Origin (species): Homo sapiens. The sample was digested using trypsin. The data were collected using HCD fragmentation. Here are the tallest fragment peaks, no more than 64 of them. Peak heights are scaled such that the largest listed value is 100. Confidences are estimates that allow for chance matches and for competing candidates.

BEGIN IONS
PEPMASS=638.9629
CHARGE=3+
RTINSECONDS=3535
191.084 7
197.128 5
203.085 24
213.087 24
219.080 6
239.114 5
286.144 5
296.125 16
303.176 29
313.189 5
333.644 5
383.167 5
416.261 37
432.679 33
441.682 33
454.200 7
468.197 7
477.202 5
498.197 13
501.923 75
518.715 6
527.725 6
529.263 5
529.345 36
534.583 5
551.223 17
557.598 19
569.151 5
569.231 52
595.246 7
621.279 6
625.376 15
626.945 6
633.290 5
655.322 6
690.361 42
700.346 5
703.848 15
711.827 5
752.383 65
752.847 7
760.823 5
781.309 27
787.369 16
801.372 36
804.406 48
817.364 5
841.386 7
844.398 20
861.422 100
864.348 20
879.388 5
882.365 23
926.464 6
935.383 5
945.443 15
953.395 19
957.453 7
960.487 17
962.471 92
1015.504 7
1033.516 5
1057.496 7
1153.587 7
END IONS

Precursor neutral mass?
Taking the proton mass 1.00728 off the m/z and then multiplying by 3 gives 1913.867 Da.

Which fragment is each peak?
303.18: y2 +QR; 416.26: y3 +L; 529.35: y4 +L; 804.41: y6 +N(+0.98)C(+57.02); 861.42: y7 +G; 962.47: y8 +T; 1033.52: y9 +A; 383.17: b4; 498.20: b5 +D; 569.23: b6 +A; 333.64: b7++ +P; 781.31: b8 +D; 882.37: b9 +T; 441.68: b9++; 953.40: b10 +A; 477.20: b10++; 527.73: b11++ +T; 787.37: y6-NH3; 844.40: y7-NH3; 945.44: y8-NH3; 1015.50: y9-H2O; 551.22: b6-H2O; 864.35: b9-H2O; 432.68: b9-H2O++; 935.38: b10-H2O; 468.20: b10-H2O++; 518.72: b11-H2O++; 633.29: parent-NH3+++; 213.09: internal-PD; 239.11: internal-HT

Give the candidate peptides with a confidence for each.
GSHTDAPDTATGN(+0.98)C(+57.02)LLQR, 0.95

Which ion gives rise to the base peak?
What appears at m/z 861.422 is y7, namely the last 7 residues (GNCLLQR), charge 1+.

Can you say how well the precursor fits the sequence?
With a calculated m/z of 638.9585, the error comes to +6.8 ppm.

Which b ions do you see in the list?
b4, b5, b6, b7, b8, b9, b10 and b11.